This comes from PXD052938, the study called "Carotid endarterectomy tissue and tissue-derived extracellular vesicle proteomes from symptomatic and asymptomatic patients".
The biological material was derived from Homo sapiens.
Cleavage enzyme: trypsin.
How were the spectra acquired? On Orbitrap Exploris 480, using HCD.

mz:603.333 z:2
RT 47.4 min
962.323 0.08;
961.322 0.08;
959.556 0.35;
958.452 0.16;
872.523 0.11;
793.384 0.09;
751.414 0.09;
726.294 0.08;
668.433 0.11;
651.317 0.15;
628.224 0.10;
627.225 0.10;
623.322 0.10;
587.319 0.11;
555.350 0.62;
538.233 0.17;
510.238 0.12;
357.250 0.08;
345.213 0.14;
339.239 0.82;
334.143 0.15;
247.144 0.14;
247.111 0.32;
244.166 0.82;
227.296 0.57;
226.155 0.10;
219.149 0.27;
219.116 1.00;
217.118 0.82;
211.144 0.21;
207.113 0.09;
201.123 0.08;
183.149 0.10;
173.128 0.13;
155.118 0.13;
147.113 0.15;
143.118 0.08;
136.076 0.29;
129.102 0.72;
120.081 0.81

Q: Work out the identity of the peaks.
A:
- 120.081: imm F
- 183.149: internal IP-CO
- 211.144: internal IP
- 217.118: y2
- 219.116: a2
- 226.155: internal KP
- 247.111: b2
- 334.143: b3
- 339.239: internal PLK
- 345.213: y3
- 510.238: a5
- 538.233: b5
- 555.350: y5
- 587.319: b6-CH4SO
- 623.322: a6
- 651.317: b6
- 668.433: y6
- 872.523: y8
- 959.556: y9

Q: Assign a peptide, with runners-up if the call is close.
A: M[Oxidation]VSGFIPLKPT (99%)

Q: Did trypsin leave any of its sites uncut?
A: No, none.

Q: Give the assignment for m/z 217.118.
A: That's y2 at m/z 217.118, in other words the last 2 residues (PT), charge 1+.

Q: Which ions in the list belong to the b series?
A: b2, b3, b5 and b6.

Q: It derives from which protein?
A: Pregnancy zone protein (PZP, P20742), residues 1391 to 1401 (other genes whose proteins hold it: 2).